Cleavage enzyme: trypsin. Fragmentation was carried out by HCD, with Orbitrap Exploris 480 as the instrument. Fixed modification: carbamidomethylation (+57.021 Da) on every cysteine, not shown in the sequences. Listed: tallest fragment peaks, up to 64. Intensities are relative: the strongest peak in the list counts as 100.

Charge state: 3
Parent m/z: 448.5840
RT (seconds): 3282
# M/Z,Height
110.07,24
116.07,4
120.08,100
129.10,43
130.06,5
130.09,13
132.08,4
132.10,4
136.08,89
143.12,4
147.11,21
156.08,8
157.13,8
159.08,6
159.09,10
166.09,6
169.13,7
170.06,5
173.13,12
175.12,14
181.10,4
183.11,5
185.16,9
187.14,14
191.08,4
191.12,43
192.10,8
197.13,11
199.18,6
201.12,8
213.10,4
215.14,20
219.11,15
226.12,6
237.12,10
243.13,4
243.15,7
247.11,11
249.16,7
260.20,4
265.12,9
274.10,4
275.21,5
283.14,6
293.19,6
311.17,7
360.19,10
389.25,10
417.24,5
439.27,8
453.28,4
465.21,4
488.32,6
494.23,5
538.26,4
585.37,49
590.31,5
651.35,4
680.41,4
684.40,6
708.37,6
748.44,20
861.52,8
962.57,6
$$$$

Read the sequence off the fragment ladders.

The precursor has m/z 448.5840 and charge 3+, which gives a neutral mass of 1342.730 Da.

y ions read from the C-terminal end; the starting point is water plus a proton (19.018):
y1 147.11: +128.09 = K
y2 275.21: +128.10 = K
y3 389.25: +114.04 = N
y4 488.32: +99.07 = V
y5 585.37: +97.05 = P
y6 748.44: +163.07 = Y
y7 861.52: +113.08 = L/I
y8 962.57: +101.05 = T
MH+ - last y ion: 381.17 = a gap, left open

These singly charged ions give only part of the sequence: {381.17}TLYPVNKK. Each L may be isoleucine.

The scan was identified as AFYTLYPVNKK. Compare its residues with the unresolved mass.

AFY weighs 381.169, for the gap of 381.17.
The whole peptide comes to 1342.729 Da, against 1342.730 measured.

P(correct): 0.99
Peak annotations: 120.08 imm. F; 129.10 y1-18; 130.09 y1-17; 136.08 imm. Y; 147.11 y1; 169.13 PV-28 internal; 187.14 TL-28 internal; 191.12 a2; 197.13 PV internal; 215.14 TL internal; 219.11 b2; 237.12 YT-28 internal; 243.15 NK internal; 247.11 YT-18 internal; 265.12 YT internal; 275.21 y2; 293.19 y5^2; 311.17 PVN internal; 360.19 YPV internal; 389.25 y3; 439.27 PVNK internal; 465.21 b4-18; 488.32 y4; 585.37 y5; 590.31 b10-18^2; 748.44 y6; 861.52 y7; 962.57 y8